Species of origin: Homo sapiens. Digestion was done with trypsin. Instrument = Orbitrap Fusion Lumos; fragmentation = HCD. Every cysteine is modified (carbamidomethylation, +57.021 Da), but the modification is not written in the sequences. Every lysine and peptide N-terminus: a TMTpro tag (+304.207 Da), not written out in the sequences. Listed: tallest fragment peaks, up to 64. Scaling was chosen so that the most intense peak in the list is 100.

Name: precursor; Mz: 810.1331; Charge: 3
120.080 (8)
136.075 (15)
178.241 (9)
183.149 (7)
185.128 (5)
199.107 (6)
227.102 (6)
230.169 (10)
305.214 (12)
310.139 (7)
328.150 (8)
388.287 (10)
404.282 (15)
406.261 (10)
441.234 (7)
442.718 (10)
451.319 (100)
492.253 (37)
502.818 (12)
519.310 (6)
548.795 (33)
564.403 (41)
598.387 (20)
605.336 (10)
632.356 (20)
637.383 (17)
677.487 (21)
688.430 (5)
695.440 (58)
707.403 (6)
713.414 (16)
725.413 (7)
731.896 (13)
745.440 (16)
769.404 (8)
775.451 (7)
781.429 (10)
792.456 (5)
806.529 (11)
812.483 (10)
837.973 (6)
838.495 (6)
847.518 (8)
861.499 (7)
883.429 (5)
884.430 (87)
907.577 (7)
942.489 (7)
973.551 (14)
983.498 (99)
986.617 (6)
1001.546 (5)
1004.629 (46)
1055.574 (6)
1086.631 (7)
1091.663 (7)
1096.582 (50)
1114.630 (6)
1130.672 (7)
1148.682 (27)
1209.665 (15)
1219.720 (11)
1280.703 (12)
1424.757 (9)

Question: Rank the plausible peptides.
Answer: VDSYDVILAGSPTELLK [high]

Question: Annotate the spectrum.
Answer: 451.319: y_1; 983.498: b_6; 884.430: b_5; 1096.582: b_7; 1004.629: y_6; 564.403: y_2; 1148.682: y_8; 677.487: y_3; 404.282: b_1; 1209.665: b_8; 136.075: imm Y; 305.214: tag ion; 1280.703: b_9; 502.818: y_6^2; 806.529: y_4; 1219.720: y_9; 1424.757: b_11; 328.150: int. PTE; 769.404: b_4; 1130.672: y_8-H2O; 441.234: int. PTEL; 907.577: y_5; 310.139: int. PTE-H2O; 1091.663: y_7; 199.107: int. PT; 519.310: b_2; 986.617: y_6-H2O; 185.128: int. LA

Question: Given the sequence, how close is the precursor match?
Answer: From the calculated m/z, 810.1325, an error of +0.7 ppm follows.